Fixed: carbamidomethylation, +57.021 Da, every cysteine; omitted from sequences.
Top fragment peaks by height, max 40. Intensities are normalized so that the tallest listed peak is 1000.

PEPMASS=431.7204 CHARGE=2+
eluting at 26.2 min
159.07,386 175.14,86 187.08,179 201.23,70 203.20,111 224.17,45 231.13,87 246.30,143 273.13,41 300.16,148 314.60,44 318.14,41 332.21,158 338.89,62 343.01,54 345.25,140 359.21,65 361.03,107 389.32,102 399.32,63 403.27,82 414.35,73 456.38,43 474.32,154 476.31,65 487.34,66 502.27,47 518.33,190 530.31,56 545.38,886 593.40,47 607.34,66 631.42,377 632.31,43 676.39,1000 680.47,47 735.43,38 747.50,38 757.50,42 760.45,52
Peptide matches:
1) DAMAEVVK, probability 0.99
Mods: none
Precursor error: -0.4 ppm
Intensity explained: 63%
Backbone bonds with an ion: 6 of 7
Identified fragments:
| m/z | ion |
|---|---|
| 159.07 | a2+ |
| 187.08 | b2+ |
| 246.30 | y2+ |
| 300.16 | b3-H2O+ |
| 318.14 | b3+ |
| 338.89 | y6++ |
| 345.25 | y3+ |
| 389.32 | b4+ |
| 456.38 | y4-H2O+ |
| 474.32 | y4+ |
| 518.33 | b5+ |
| 545.38 | y5+ |
| 676.39 | y6+ |
| 747.50 | y7+ |

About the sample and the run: Conditions of this sample: run type: fraction series; organism: Candidatus Nanohaloarchaeum antarcticus with Halorubrum lacusprofundi (enrichment co-culture); material: cells (whole cell protein extract); extract: SDS-PAGE gel slice, in-gel trypsin digest; fraction: gel slice 95-175 kDa. For digestion, trypsin was used. Instrument = Orbitrap Fusion Lumos. Fragments were measured at unit resolution, so match them within 0.5 m/z.